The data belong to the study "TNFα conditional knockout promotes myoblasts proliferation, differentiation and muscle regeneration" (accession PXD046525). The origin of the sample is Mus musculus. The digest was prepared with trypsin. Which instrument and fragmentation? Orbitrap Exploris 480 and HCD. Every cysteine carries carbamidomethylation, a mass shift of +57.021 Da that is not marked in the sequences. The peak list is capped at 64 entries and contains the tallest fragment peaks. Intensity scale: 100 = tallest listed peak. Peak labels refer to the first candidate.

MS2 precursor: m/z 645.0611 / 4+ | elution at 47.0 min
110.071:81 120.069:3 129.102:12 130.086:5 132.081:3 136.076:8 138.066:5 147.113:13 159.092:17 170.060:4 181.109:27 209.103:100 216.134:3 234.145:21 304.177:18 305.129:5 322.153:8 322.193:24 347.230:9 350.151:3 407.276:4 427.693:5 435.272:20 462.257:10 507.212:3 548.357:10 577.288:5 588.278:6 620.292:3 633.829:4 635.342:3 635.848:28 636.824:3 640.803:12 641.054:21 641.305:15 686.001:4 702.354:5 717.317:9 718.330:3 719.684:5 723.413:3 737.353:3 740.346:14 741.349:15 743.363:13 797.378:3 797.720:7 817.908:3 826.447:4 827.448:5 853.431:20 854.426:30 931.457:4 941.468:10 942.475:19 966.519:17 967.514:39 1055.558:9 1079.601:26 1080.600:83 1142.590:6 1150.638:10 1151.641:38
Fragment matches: 588.278 is y4; 717.317 is y5; 427.693 is y6 2+; 633.829 is y10 2+; 702.354 is y11 2+; 931.457 is y15 2+; 686.001 is y17 3+; 719.684 is y18 3+; 743.363 is y19 3+; 797.720 is y20 3+; 350.151 is b2; 322.153 is a2; 640.803 is precursor-NH3 4+; 110.071 is imm(H); 136.076 is imm(Y); 159.092 is imm(W); 641.054 is precursor-NH3 4+ M+1; 641.305 is precursor-NH3 4+ M+2
Matches:
1. WYATGHDITEHSVLIHEYYSR (0.95)
PTMs: none
Intensity explained: 24%
Peptide ends: one end was not made by the enzyme